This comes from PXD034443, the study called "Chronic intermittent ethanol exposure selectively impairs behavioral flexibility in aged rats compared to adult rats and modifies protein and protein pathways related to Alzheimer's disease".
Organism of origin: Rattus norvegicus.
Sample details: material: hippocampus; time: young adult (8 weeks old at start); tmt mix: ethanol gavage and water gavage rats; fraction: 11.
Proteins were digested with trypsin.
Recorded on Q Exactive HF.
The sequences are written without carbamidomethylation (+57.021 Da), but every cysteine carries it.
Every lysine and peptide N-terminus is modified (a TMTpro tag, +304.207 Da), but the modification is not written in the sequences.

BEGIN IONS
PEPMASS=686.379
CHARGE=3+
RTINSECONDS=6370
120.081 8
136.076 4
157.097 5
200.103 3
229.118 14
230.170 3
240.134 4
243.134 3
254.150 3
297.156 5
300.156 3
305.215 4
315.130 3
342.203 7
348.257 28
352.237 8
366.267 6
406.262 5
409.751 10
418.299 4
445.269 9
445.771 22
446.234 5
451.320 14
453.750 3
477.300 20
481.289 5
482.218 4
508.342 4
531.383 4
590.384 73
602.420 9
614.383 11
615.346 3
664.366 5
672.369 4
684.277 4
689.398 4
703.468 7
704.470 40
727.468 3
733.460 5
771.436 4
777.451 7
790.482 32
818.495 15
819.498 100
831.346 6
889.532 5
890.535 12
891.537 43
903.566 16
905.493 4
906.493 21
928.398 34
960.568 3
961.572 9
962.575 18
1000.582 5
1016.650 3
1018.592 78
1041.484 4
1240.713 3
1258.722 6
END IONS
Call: IIAMGLLLPFSDCFR (confidence 0.99)
Elemental formula: C89[13C]7H154N20[15N]2O23S2 | Calculated monoisotopic mass: 2056.1174 Da | Bonds covered: 11 of 14 | Neutral mass: 2056.115 Da | Stretches of unproven order: S11-D12, C13-R15
Assignments:
| m/z | ion |
|---|---|
| 482.218 | y3 |
| 684.277 | y5 |
| 831.346 | y6 |
| 928.398 | y7 |
| 1041.484 | y8 |
| 418.299 | b1 |
| 531.383 | b2 |
| 602.420 | b3 |
| 733.460 | b4 |
| 790.482 | b5 |
| 903.566 | b6 |
| 1016.650 | b7 |
| 120.081 | imm(F) |
| 305.215 | cleaved tag |
Likely co-fragmented peptide: VEMLEIIEAIYK, 3+, precursor 687.07. Ions: y1 451.320, y2 614.383, b3 664.366, y3 727.468, b4 777.451, b5 906.493